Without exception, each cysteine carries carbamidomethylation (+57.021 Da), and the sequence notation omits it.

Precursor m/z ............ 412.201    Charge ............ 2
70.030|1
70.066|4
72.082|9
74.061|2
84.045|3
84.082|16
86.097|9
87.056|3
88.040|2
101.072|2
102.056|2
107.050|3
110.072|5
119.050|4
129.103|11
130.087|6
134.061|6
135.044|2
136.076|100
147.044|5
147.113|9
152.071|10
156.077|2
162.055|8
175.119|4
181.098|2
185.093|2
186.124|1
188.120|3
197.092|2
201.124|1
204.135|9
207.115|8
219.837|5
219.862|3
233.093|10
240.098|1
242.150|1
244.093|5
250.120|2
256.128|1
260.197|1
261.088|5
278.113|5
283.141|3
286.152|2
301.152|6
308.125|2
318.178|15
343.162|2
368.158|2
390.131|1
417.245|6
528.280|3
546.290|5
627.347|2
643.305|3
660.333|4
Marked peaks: y1 +K at 147.11, y2 +G at 204.14, y3 +N at 318.18, y4 +V at 417.25, y5 +E at 546.29, y6 +N at 660.33, b2 +YN at 278.11, y1-H2O at 129.10, y1-NH3 at 130.09, y2-H2O at 186.12, y3-NH3 at 301.15, y5-H2O at 528.28, y6-NH3 at 643.31, b2-NH3 at 261.09, b3-NH3 at 390.13, a2 at 250.12, NE internal at 244.09, NEV internal at 343.16, Imm-V at 72.08, Imm-E-H2O at 84.05, Imm-K-NH3 at 84.08, Imm-N at 87.06, Imm-E at 102.06, Imm-Y at 136.08
Ranking:
* YNEVNGK, probability 99%
Mods: none
Molecular formula: C35H54N10O13
Monoisotopic mass: 822.3872 Da
Protein's organism: Drosophila melanogaster
Order not shown by the fragments: none

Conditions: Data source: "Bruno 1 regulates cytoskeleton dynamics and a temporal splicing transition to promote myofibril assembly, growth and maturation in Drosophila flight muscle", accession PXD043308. The specimen is from Drosophila melanogaster. Peptides were produced with trypsin as the protease. Instrument = Q Exactive HF; fragmentation = HCD.